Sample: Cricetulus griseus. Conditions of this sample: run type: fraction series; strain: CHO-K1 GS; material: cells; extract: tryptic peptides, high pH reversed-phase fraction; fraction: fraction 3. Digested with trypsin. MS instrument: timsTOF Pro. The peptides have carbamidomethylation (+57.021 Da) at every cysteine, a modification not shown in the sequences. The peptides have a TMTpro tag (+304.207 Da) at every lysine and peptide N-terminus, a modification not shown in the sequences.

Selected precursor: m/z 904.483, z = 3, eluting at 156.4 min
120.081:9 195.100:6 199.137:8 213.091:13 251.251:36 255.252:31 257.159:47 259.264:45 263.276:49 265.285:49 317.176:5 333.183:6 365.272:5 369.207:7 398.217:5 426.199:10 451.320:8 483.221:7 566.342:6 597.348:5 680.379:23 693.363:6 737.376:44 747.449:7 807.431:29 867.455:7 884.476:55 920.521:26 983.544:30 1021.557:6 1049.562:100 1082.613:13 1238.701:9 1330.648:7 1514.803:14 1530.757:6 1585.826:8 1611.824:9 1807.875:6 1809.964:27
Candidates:
* GM(ox)SLNLEPDN(-nh3)VGVVVFGNDK (prob. 20%)
* GM(ox)SLN(-nh3)LEPDNVGVVVFGNDK (prob. 15%)
The doubt is over which residue is modified.
Precursor neutral mass: 2710.427 Da
Fragment matches (best match): 120.081 is immonium F, 369.207 is y4++, 451.320 is y1, 566.342 is y2, 680.379 is y3, 867.455 is y5-NH3, 884.476 is y5, 983.544 is y6, 1049.562 is y17-H2O++, 1082.613 is y7, 1238.701 is y9